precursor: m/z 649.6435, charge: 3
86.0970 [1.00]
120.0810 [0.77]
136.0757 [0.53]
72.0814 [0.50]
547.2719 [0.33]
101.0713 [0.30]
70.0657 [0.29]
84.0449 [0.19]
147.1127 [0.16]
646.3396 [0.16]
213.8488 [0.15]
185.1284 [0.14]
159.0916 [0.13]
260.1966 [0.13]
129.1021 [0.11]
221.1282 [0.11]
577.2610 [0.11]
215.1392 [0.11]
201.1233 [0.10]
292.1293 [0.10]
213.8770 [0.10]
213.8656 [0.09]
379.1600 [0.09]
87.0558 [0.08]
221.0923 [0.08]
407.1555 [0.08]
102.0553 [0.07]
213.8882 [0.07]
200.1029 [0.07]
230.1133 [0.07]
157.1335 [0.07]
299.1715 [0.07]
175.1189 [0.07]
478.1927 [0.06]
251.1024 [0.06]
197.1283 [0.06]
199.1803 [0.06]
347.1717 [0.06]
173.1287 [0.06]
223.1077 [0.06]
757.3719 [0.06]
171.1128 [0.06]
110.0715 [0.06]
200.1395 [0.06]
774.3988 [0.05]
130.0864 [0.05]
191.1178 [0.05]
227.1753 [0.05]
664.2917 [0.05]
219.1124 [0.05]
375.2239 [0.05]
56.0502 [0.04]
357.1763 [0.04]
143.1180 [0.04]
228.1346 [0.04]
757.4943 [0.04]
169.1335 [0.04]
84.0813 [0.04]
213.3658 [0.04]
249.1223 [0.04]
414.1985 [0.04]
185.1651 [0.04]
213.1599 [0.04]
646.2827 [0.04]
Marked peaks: y1 +K (147.1127), y2 +L (260.1966), y3 +D (375.2239), y5 +GD (547.2719), y6 +V (646.3396), y7 +Q (774.3988), b2 +YG (221.0923), b3 +A (292.1293), b4 +D (407.1555), b5 +A (478.1927), b6 +V (577.2610), b7 +S (664.2917), y1-H2O (129.1021), y1-NH3 (130.0864), y7-NH3 (757.3719), b7-H2O (646.2827), a4 (379.1600), int(AV-CO) (143.1180), int(AV) (171.1128), int(FA-CO) (191.1178), int(AQ) (200.1029), int(QV-CO) (200.1395), int(FA) (219.1124), int(SY-CO) (223.1077), int(QV) (228.1346), int(SY) (251.1024), int(AQV) (299.1715), int(QFA) (347.1717), int(ADAV) (357.1763), immonium V (72.0814), immonium Q-NH3 (84.0449), immonium K-NH3 (84.0813), immonium L/I (86.0970), immonium Q (101.0713), immonium F (120.0810), immonium Y (136.0757)
Putative peptide: YGADAVSYQFAQVGDDLK, probability 99%
Elemental formula: C87H127N21O30
Precursor error: +1.5 ppm
Intensity explained: 72%
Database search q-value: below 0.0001
From protein: VWFA domain-containing protein (CNAG_02585, J9VI43)
Position in protein: 402-419
Protein's organism: Cryptococcus neoformans
Neutral mass: 1945.909 Da

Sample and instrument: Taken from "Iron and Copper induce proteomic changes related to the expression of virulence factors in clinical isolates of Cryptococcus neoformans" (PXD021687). The sample under study is from Cryptococcus neoformans VNI. Conditions of this sample: strain: clinical isolate 2807 (VNI); material: cytoplasmic protein extract of yeast cells; medium: minimal medium. Digest: trypsin. Tandem mass spectra were obtained on Q Exactive HF.